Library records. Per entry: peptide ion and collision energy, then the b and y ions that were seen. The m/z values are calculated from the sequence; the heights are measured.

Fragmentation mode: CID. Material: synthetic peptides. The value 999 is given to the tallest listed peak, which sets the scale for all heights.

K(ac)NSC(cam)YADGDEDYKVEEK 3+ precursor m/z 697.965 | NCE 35
276.155 100 y2
285.156 150 b2
372.188 40 b3
383.663 20 b6^2+
398.216 100 y6^2+
405.198 30 y3
455.729 50 y7^2+
469.687 60 b8^2+
504.266 110 y4
520.251 140 y8^2+
527.201 50 b9^2+
532.218 60 b4
577.764 70 y9^2+
591.722 60 b10^2+
606.275 410 y10^2+
632.361 160 y5
649.236 60 b11^2+
663.788 200 y11^2+
730.767 10 b12^2+
766.319 30 b6
780.839 210 y13^2+
794.815 10 b13^2+
795.425 60 y6
844.349 30 b14^2+
860.854 230 y14^2+
881.346 100 b7
904.370 999 y15^2+
908.870 70 b15^2+
910.452 60 y7
938.367 40 b8
961.391 170 y16^2+
1039.494 80 y8
1053.394 40 b9
1154.521 10 y9
1211.543 90 y10
1297.464 30 b11
1326.570 30 y11
1397.607 20 y12

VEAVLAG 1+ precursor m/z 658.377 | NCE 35
229.118 20 b2
300.155 80 b3
359.229 20 y4
399.224 130 b4
430.266 20 y5
512.308 450 b5
583.345 999 b6

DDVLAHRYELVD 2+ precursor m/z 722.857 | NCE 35
330.130 60 b3
443.214 40 b4
485.741 40 b8^2+
501.754 30 y8^2+
514.251 30 b5
550.262 350 b9^2+
558.296 60 y9^2+
606.804 979 b10^2+
607.830 190 y10^2+
638.303 20 y5
651.310 60 b6
656.338 999 b11^2+
665.344 120 y11^2+
794.404 90 y6
807.411 50 b7
931.463 170 y7
970.474 30 b8
1002.500 160 y8
1099.517 60 b9
1115.584 50 y9
1212.601 50 b10

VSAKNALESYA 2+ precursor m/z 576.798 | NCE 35
187.108 17 b2
250.645 250 b5^2+
253.118 316 y2
340.150 266 y3
386.240 33 b4
407.227 50 b8^2+
450.743 483 b9^2+
469.193 266 y4
500.283 83 b5
527.264 33 y10^2+
532.275 999 b10^2+
571.320 33 b6
653.314 17 y6
684.404 433 b7
767.357 33 y7
813.446 749 b8
895.452 33 y8
900.479 682 b9
966.489 83 y9
1053.521 17 y10

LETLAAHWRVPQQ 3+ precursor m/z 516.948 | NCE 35
243.134 196 b2
344.182 21 b3
372.188 41 y3
471.256 21 y4
511.270 237 y8^2+
539.793 21 b9^2+
546.789 72 y9^2+
589.327 31 b10^2+
603.331 134 y10^2+
627.357 10 y5
653.854 999 y11^2+
701.883 278 b12^2+
718.376 124 y12^2+
813.437 31 y6